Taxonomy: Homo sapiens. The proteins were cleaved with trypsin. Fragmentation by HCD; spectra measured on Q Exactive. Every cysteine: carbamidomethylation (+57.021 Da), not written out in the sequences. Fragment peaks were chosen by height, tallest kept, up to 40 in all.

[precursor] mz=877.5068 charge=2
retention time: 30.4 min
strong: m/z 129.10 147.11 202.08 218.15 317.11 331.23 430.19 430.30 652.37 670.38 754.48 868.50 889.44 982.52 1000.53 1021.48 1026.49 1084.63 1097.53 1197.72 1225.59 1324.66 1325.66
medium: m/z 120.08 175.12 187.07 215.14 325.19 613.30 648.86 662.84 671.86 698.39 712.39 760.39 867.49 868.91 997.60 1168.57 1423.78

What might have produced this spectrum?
{"ELGEKLSKDPNIVIAK": "very strong"}

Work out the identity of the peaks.
147.11 is y1, 218.15 is y2, 331.23 is y3, 430.30 is y4, 754.48 is y7, 997.60 is y9, 1084.63 is y10, 1197.72 is y11, 670.38 is b6, 1000.53 is b9, 1423.78 is b13, 712.39 is b13^2+, 129.10 is y1-H2O, 652.37 is b6-H2O, 867.49 is b8-H2O, 982.52 is b9-H2O, 215.14 is a2, 868.50 is p-H2O^2+, 325.19 is int(PNI)

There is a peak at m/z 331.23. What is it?
Identity of m/z 331.23: y3 - the last 3 residues (IAK), charge 1+.

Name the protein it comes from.
Protein disulfide-isomerase A3 (PDIA3, P30101), residues 418 to 433.

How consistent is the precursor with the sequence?
Using the theoretical m/z of 877.5066, one obtains an error of +0.3 ppm.

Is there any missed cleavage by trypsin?
The count is 2, after K5 and K8.